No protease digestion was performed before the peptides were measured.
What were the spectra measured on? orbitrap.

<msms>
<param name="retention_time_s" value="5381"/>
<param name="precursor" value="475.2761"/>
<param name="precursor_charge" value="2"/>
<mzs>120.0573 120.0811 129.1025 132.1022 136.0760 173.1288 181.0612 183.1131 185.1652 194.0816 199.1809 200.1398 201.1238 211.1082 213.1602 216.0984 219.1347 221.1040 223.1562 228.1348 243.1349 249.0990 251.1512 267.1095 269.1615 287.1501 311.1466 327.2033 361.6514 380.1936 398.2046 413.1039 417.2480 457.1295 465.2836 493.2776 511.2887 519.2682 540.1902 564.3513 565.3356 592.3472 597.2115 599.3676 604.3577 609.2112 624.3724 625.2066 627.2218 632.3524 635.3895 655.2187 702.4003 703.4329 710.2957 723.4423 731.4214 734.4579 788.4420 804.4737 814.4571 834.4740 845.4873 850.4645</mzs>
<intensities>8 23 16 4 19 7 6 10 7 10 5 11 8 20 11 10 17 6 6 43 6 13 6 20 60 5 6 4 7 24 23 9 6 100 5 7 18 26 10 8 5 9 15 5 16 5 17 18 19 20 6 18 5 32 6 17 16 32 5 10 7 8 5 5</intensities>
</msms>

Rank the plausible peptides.
SQFRLVTV (95%)

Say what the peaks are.
219.13 (y2), 734.46 (y6), 216.10 (b2), 519.27 (b4), 632.35 (b5), 731.42 (b6), 201.12 (y2-H2O), 845.49 (y7-NH3), 814.46 (b7-H2O), 604.36 (a5), 120.08 (immonium F)

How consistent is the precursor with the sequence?
The theoretical value, m/z 475.2769, yields a relative error of -1.7 ppm.